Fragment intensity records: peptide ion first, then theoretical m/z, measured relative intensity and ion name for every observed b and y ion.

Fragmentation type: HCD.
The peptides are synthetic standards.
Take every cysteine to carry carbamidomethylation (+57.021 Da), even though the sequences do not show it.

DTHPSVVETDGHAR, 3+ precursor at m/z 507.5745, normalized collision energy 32
(175.119 13) "y1"
(192.111 12) "y3²⁺"
(217.082 6) "b2"
(220.622 26) "y4²⁺"
(246.156 20) "y2"
(269.616 2) "b5²⁺"
(278.135 13) "y5²⁺"
(328.659 29) "y6²⁺"
(354.141 52) "b3"
(368.685 3) "b7²⁺"
(383.215 22) "y3"
(393.180 8) "y7²⁺"
(433.206 2) "b8²⁺"
(440.236 100) "y4"
(442.715 9) "y8²⁺"
(451.194 2) "b4"
(483.730 2) "b9²⁺"
(492.249 4) "y9²⁺"
(535.765 6) "y10²⁺"
(538.226 19) "b5"
(555.263 67) "y5"
(584.291 53) "y11²⁺"
(637.294 69) "b6"
(652.821 3) "y12²⁺"
(656.311 99) "y6"
(736.362 45) "b7"
(785.354 76) "y7"
(865.405 20) "b8"
(884.422 32) "y8"
(966.453 2) "b9"
(983.490 10) "y9"
(1070.522 13) "y10"
(1081.480 2) "b10"
(1138.501 1) "b11"

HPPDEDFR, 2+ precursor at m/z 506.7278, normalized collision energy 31
(175.119 5) "y1"
(235.119 42) "b2"
(322.187 93) "y2"
(389.672 19) "y6²⁺"
(437.214 3) "y3"
(438.198 100) "y7²⁺"
(566.257 9) "y4"
(681.284 8) "y5"
(691.268 10) "b6"
(778.337 47) "y6"
(875.389 31) "y7"

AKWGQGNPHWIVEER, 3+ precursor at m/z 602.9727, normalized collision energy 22
(200.139 25) "b2"
(711.350 25) "y12²⁺"
(804.389 100) "y13²⁺"

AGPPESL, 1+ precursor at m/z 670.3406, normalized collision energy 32
(226.119 8) "b3"
(323.171 4) "b4"
(445.229 20) "y4"
(452.214 7) "b5"
(539.246 4) "b6"
(542.282 100) "y5"
(599.304 3) "y6"

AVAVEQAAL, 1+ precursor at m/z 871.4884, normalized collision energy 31
(132.102 4) "y1"
(171.113 39) "b2"
(203.139 10) "y2"
(242.150 100) "b3"
(341.218 45) "b4"
(402.235 12) "y4"
(470.261 26) "b5"
(531.277 5) "y5"
(598.320 26) "b6"
(669.357 34) "b7"
(740.394 15) "b8"

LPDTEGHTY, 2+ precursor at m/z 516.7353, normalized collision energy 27
(182.081 2) "y1"
(211.144 5) "b2"
(283.129 7) "y2"
(326.171 2) "b3"
(375.674 3) "b7²⁺"
(426.198 10) "b8²⁺"
(460.193 100) "y8²⁺"
(477.209 2) "y4"
(606.252 3) "y5"
(707.299 7) "y6"
(750.342 5) "b7"
(822.326 20) "y7"
(919.379 21) "y8"

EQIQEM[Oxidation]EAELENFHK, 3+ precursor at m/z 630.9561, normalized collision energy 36
(147.113 49) "y1"
(258.108 100) "b2"
(284.172 94) "y2"
(371.193 23) "b3"
(394.208 11) "y6²⁺"
(431.240 43) "y3"
(545.283 46) "y4"
(628.294 7) "b5"
(632.287 7) "y10²⁺"
(674.326 76) "y5"
(787.410 89) "y6"
(916.452 74) "y7"
(987.489 64) "y8"
(1116.532 26) "y9"